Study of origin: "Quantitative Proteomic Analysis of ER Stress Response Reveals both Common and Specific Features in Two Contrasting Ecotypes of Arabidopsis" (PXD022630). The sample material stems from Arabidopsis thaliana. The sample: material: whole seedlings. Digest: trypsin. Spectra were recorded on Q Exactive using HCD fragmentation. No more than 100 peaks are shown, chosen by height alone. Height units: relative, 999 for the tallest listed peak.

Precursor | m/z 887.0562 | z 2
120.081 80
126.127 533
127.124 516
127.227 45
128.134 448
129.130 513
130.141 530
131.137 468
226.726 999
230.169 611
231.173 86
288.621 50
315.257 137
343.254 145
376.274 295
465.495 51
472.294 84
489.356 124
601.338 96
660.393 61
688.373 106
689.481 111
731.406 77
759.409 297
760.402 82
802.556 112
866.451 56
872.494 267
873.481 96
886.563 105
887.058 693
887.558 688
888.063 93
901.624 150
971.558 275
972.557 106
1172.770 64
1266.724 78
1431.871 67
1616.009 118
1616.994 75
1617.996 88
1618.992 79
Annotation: {"376.274": "y1", "489.356": "y2", "689.481": "y4", "802.556": "y5", "901.624": "y6", "1172.770": "y9", "343.254": "b1", "472.294": "b2", "601.338": "b3", "688.373": "b4", "759.409": "b5", "872.494": "b6", "971.558": "b7", "1266.724": "b10-H2O", "315.257": "a1", "731.406": "a5", "887.058": "parent^2", "230.169": "whole tag", "126.127": "reporter", "127.124": "reporter", "128.134": "reporter", "129.130": "reporter", "130.141": "reporter", "131.137": "reporter", "231.173": "whole tag+i", "760.402": "b5+i", "887.558": "parent^2+i", "888.063": "parent^2+2i", "972.557": "b7+i"}
Interpretation: (tmt)-IEESAIVLSLLK(tmt)
Estimated confidence: 99%
Modified residues: a TMT 6/10/11-plex tag on the N-terminus and a TMT 6/10/11-plex tag on K12; Theoretical neutral mass: 1772.1065 Da; Error: -4.9 ppm; Share of listed intensity explained: 80%; Bond coverage: 10 of 11; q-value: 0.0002; Precursor neutral mass: 1772.098 Da; Residues whose order the peaks leave open: S9-L10